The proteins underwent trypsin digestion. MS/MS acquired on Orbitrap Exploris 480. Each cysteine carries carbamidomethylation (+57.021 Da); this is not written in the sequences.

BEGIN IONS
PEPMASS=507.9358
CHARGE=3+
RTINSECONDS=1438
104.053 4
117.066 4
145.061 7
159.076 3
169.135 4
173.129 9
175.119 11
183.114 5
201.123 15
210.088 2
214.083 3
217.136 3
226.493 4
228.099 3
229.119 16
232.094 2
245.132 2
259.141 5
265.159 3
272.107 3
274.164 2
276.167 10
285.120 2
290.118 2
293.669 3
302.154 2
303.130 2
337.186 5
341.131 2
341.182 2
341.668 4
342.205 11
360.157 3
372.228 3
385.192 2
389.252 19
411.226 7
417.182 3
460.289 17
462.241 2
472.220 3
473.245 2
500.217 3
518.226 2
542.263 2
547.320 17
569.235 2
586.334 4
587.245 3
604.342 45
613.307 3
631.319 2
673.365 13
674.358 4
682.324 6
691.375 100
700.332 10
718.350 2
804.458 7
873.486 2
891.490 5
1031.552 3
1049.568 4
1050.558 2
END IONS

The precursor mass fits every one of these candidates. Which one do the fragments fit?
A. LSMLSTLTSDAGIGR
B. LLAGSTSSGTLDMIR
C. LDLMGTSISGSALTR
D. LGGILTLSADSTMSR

C

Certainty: confident
Fragment ions: y7 (691.375); y6 (604.342); y3 (389.252); y4 (460.289); y5 (547.320); b2 (229.119); a2 (201.123); y7-H2O (673.365); b3 (342.205); y1 (175.119); b7-H2O (700.332); y2 (276.167); y8 (804.458); SG internal (145.061); y7-H2O^2+ (337.186); y9 (891.490); y2-NH3 (259.141); SG-CO internal (117.066); immonium M (104.053); y11 (1049.568); y6-H2O (586.334); b6-H2O (613.307); MGT-H2O internal (272.107); GT internal (159.076); y5-H2O^2+ (265.159); y6-H2O^2+ (293.669); DLMG internal (417.182); LM-CO internal (217.136); SGS-H2O internal (214.083); y11-H2O (1031.552); y3-NH3 (372.228); DLM internal (360.157); b4 (473.245); y9-H2O (873.486); SGSA internal (303.130); MGT internal (290.118); y5^2+ (274.164); b6 (631.319); b7 (718.350); LMG internal (302.154); LM internal (245.132); SGS internal (232.094)